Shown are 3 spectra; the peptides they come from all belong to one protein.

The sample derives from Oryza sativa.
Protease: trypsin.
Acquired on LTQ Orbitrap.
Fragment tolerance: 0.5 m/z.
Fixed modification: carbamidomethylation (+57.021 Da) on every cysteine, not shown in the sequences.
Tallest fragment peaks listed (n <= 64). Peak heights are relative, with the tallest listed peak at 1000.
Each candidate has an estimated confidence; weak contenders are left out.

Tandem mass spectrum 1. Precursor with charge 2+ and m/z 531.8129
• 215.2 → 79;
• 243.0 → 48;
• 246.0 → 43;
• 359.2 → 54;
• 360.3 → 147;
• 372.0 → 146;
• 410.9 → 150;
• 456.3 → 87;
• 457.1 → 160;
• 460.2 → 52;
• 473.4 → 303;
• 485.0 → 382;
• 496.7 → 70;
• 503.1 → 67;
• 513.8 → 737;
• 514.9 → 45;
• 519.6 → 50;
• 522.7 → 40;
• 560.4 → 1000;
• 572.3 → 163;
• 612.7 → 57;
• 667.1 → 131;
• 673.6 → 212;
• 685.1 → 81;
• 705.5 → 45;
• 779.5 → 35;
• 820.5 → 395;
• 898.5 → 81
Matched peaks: 360.3 y(3) +NVK, 473.4 y(4) +I, 560.4 y(5) +S, 673.6 y(6) +L, 820.5 y(7) +F, 410.9 y(7)^2, 243.0 b(2) +EI, 456.3 y(4)-NH3, 572.3 b(5)-H2O, 898.5 b(8)-H2O, 215.2 a(2)
Likeliest peptide: EIFLSINVK
Estimated confidence: 0.99

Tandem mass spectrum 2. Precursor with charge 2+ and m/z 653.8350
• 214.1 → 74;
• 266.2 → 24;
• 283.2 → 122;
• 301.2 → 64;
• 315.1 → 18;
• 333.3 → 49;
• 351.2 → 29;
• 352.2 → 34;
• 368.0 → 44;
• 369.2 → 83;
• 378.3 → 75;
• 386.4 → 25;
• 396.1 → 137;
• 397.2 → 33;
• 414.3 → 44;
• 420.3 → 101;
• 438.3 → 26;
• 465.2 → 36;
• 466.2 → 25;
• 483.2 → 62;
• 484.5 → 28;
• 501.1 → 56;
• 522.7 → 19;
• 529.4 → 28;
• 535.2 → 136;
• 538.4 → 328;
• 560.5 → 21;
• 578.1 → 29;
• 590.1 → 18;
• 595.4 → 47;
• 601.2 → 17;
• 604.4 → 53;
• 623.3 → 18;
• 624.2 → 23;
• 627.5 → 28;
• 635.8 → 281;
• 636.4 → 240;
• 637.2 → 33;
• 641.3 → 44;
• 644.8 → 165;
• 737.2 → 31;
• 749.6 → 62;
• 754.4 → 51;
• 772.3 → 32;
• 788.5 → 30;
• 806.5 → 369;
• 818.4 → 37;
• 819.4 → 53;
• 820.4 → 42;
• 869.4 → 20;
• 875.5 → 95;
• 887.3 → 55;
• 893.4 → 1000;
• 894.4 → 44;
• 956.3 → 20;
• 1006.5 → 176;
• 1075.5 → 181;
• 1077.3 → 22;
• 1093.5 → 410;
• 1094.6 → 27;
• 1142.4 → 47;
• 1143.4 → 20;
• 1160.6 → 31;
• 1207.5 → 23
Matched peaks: 333.3 y(2) +WK, 420.3 y(3) +S, 535.2 y(4) +D, 806.5 y(7) +GTI, 893.4 y(8) +S, 1006.5 y(9) +I, 1093.5 y(10) +S, 1207.5 y(11) +N, 604.4 y(11)^2, 214.1 b(2) +VN, 301.2 b(3) +S, 414.3 b(4) +I, 501.1 b(5) +S, 772.3 b(8) +GTI, 887.3 b(9) +D, 1160.6 b(11) +SW, 315.1 y(2)-H2O, 788.5 y(7)-H2O, 875.5 y(8)-H2O, 1075.5 y(10)-H2O, 538.4 y(10)-H2O^2, 283.2 b(3)-H2O, 396.1 b(4)-H2O, 483.2 b(5)-H2O, 641.3 b(7)-H2O, 754.4 b(8)-H2O, 869.4 b(9)-H2O, 1142.4 b(11)-H2O, 644.8 prec-H2O^2, 894.4 y(8) isotope, 1094.6 y(10) isotope
Likeliest peptide: VNSISGTIDSWK
Estimated confidence: 0.99

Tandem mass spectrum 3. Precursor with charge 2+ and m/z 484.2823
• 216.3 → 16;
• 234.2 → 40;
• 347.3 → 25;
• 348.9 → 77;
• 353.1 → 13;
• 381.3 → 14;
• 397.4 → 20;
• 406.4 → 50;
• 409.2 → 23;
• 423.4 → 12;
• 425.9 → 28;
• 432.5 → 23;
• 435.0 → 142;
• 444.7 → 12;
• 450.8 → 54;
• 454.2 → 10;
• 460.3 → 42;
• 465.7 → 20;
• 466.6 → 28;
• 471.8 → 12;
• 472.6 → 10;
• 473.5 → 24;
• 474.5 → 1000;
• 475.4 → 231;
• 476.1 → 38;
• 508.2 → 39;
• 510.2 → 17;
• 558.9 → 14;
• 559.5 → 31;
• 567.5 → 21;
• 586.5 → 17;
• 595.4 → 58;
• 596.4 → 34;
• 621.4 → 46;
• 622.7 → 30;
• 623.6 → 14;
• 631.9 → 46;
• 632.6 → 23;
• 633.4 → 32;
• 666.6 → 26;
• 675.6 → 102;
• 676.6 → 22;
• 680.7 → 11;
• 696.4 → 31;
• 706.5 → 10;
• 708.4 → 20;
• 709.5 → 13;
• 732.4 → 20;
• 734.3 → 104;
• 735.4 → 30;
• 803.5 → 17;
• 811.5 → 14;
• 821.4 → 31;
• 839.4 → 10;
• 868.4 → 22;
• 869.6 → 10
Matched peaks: 234.2 y(2) +SK, 347.3 y(3) +I, 460.3 y(4) +L, 559.5 y(5) +V, 696.4 y(6) +H, 348.9 y(6)^2, 406.4 y(7)^2 +D, 868.4 y(8) +G, 435.0 y(8)^2, 409.2 b(4), 508.2 b(5) +V, 621.4 b(6) +L, 734.3 b(7) +I, 821.4 b(8) +S, 735.4 b(7) isotope, 869.6 y(8) isotope
Likeliest peptide: VGDHVLISK
Estimated confidence: 0.99

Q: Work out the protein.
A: beta-galactosidase (Os01g0952600, A0A0P0VD52).

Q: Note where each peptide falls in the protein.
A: EIFLSINVK (748-756), VGDHVLISK (800-808), VNSISGTIDSWK (816-827).

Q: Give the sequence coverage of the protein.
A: Coverage = 30/1117 residues = 3%.